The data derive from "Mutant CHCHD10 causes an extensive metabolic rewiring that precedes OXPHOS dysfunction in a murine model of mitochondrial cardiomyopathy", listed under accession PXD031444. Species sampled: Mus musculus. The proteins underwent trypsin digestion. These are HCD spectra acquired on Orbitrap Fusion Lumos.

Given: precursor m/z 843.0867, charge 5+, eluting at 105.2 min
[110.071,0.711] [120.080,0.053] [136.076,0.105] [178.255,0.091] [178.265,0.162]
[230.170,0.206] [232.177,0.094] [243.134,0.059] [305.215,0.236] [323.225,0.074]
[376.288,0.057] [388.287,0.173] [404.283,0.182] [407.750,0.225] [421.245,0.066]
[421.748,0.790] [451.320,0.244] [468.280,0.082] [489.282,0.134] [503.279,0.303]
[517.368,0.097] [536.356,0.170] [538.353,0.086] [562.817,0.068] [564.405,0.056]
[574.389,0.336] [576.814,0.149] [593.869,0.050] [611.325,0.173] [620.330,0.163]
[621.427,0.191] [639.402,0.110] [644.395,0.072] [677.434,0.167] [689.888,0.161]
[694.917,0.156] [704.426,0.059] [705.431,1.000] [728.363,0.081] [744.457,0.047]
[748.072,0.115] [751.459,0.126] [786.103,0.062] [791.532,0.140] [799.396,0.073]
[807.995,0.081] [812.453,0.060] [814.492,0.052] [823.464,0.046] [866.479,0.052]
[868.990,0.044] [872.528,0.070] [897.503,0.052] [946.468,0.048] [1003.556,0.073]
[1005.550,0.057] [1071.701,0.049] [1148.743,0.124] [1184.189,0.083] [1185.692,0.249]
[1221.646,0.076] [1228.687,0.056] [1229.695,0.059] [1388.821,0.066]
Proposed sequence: (+304.21)-VIGMHYFSPVDK(+304.21)MQLLEIITTDK(+304.21)TSK(+304.21)
Assignment confidence: 0.99
Alternatives: none in contention
Modified residues: a TMTpro tag on the N-terminus, a TMTpro tag on K12, a TMTpro tag on K23 and a TMTpro tag on K26 | Elemental formula: C167[13C]28H320N36[15N]8O52S2 | Calculated monoisotopic mass: 4210.3892 Da | Precursor mass error: +1.9 ppm | Bond coverage: 19 of 25 | Neutral mass: 4210.397 Da | Residues the ladder does not order: P9-Q14
Labelled peaks: H immonium = 110.071, F immonium = 120.080, Y immonium = 136.076, internal LE = 243.134, whole tag = 305.215, a1 = 376.288, b1 = 404.283, b5(2+) = 421.748, y1 = 451.320, b6(2+) = 503.279, b2 = 517.368, y4(2+) = 536.356, y2 = 538.353, b3 = 574.389, b7(2+) = 576.814, y5(2+) = 593.869, b8-18(2+) = 611.325, b8(2+) = 620.330, y3 = 639.402, y6(2+) = 644.395, a4 = 677.434, y7(2+) = 694.917, b4 = 705.431, internal PVDK(+304.21) = 744.457, b14(3+) = 748.072, y8(2+) = 751.459, y9(2+) = 807.995, b16(3+) = 823.464, b17(3+) = 866.479, y10(2+) = 872.528, internal PVDK(+304.21)MQ = 1003.556, b6 = 1005.550, y4 = 1071.701, b8-18 = 1221.646, y7 = 1388.821
Looks chimeric with: (+304.21)-YMEAFK(+304.21)PFLGIGLK(+304.21) (3+, m/z 842.84): y2 = 564.405, y3 = 621.427, b3 = 728.363, y5 = 791.532, b4 = 799.396, b5 = 946.468, y8 = 1148.743